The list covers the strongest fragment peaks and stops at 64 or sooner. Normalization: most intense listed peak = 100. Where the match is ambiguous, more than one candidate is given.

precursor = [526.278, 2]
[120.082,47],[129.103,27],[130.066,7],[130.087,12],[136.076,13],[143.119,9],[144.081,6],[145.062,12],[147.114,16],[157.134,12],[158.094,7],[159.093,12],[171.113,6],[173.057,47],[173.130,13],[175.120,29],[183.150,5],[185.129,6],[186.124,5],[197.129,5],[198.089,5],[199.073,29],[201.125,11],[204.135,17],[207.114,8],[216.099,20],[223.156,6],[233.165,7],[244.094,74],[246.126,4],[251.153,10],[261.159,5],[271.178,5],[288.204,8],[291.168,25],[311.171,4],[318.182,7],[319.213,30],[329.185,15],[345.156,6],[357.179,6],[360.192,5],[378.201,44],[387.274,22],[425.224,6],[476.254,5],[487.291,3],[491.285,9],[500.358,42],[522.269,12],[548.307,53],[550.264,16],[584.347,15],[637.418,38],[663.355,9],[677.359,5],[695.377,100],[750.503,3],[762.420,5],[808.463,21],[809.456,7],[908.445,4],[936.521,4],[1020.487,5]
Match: N(+0.98)GAIFGISSGK
Assignment confidence: 99%
Also possible: none found
Mods: deamidation on N1; Chemical formula: C46H74N12O16; Share of listed intensity explained: 62%; Bonds covered: 10 of 10; Neutral mass: 1050.541 Da
Fragment assignments:
y1 +K	147.114
y2 +G	204.135
y3 +S	291.168
y4 +S	378.201
y5 +I	491.285
y6 +G	548.307
y7 +F	695.377
y8 +I	808.463
y10 +GA	936.521
b2 +N(+0.98)G	173.057
b3 +A	244.094
b4 +I	357.179
y1-H2O	129.103
y1-NH3	130.087
y2-H2O	186.124
y4-H2O	360.192
y7-H2O	677.359
a2	145.062
a3	216.099
a4	329.185
internal GI-CO	143.119
internal AI-CO	157.134
internal GI	171.113
internal IS-CO	173.130
internal AI	185.129
internal IS	201.125
internal IF-CO	233.165
internal IF	261.159
internal IFG	318.182
F immonium	120.082

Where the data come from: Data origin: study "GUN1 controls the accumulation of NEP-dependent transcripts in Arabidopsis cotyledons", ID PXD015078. The sample was taken from Arabidopsis thaliana. Sample details: strain: Col-0; genotype: wild type; material: seedlings (cotyledons); treatment: lincomycin; time: 6 days after sowing; extract: soluble protein fraction. The peptides come from proteins digested with trypsin. The mass spectrometer was Q Exactive.